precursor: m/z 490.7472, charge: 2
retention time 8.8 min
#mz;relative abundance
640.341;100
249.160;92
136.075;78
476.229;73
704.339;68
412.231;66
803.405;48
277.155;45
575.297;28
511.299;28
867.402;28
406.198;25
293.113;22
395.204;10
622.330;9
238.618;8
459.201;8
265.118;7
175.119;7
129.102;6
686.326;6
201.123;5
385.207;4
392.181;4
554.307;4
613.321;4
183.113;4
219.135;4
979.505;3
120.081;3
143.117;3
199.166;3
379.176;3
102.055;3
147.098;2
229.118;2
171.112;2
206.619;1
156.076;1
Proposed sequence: IYEVPGM[+15.9949]R
Estimated probability: 99%
Close rivals: none in contention
Modified residues: oxidation on M7 | Theoretical neutral mass: 979.4797 Da | Matched intensity: 92% | Cleavages seen: 6 of 7 | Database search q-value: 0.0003 | Neutral mass: 979.480 Da
Assignments: imm. E 102.06; imm. Y 136.08; y1 175.12; internal EV-CO 201.12; y4-CH4SO++ 206.62; internal EV 229.12; y4++ 238.62; a2 249.16; internal YE-CO 265.12; b2 277.16; internal YE 293.11; y3 379.18; internal YEV 392.18; b3 406.20; y4-CH4SO 412.23; y4-NH3 459.20; y4 476.23; y5-CH4SO 511.30; y5 575.30; y6-CH4SO 640.34; y6-H2O 686.33; y6 704.34; y7-CH4SO 803.41; y7 867.40

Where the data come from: The protease here was trypsin.